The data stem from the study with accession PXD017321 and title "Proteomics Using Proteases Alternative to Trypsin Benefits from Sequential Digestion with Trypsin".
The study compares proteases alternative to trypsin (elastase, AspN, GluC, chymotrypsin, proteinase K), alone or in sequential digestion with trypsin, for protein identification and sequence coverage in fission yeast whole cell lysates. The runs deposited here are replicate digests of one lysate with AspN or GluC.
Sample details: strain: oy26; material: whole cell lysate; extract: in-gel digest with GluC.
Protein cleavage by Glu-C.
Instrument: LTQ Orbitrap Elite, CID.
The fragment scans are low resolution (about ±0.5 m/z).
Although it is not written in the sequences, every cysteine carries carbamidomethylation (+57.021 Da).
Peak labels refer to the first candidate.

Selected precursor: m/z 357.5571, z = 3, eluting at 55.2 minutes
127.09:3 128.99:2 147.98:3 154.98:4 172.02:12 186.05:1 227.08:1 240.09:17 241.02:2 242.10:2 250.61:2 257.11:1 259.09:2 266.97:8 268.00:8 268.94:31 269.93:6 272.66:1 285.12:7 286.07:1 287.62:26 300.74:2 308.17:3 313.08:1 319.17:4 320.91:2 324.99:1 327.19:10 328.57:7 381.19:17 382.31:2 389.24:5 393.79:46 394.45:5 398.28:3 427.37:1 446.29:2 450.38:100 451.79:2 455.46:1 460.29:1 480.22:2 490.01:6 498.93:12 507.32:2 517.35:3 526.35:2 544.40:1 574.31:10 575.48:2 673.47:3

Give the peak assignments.
m/z 450.38: y8++
m/z 393.79: y7++
m/z 268.94: b6-H2O++
m/z 287.62: y5++
m/z 240.09: b5-H2O++
m/z 381.19: b4-NH3
m/z 172.02: b2
m/z 574.31: y5
m/z 285.12: b3
m/z 389.24: y3
m/z 154.98: b2-NH3
m/z 673.47: y6
m/z 147.98: y1
m/z 517.35: y4
m/z 382.31: b4-NH3 iso1
m/z 480.22: b5-NH3
m/z 575.48: y5 iso1

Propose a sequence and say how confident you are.
GNLIVGKLKE (99%)

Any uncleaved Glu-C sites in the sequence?
None.

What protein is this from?
Heat shock protein 60, mitochondrial (hsp60, Q09864), residues 494 to 503.

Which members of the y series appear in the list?
y1, y3, y4, y5, y6, y7 and y8.